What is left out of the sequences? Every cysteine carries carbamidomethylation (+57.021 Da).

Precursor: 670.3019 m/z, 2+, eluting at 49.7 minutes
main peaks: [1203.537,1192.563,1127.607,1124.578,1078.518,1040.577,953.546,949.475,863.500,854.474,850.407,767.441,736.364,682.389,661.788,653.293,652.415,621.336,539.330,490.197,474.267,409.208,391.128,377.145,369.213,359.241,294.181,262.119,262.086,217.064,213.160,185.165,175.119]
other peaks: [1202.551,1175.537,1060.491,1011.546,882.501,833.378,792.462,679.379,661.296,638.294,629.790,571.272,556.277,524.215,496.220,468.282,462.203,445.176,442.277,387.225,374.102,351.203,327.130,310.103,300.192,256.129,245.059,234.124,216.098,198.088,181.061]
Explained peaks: 175.119 y1; 198.088 b2-CH4SO; 245.059 b2-NH3; 262.086 b2; 327.130 b3-CH4SO; 359.241 y3; 374.102 b3-NH3; 377.145 internal-NDF; 391.128 b3; 462.203 a4; 474.267 y4; 490.197 b4; 621.336 y5; 661.296 prec-H2O²⁺; 661.788 prec-NH3²⁺; 736.364 y6; 833.378 y7-NH3; 850.407 y7; 949.475 y8; 1078.518 y9; 1175.537 y10-NH3; 1192.563 y10
Rank 1: M[Oxidation]NEVNDFDAIR
Est. probability: 99%
Modified residues: oxidation on M1; Molecular formula: C55H86N16O21S; Precursor error: +1.4 ppm; Matched intensity: 42%; Bond coverage: 9 of 10; Protein: DNA-directed RNA polymerase subunit beta' (rpoC, Q3ZX00); Location: 1-11; Organism: Dehalococcoides mccartyi; Observed mass: 1338.589 Da

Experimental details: Sample from Dehalococcoides mccartyi CBDB1. The peptides result from digestion with trypsin.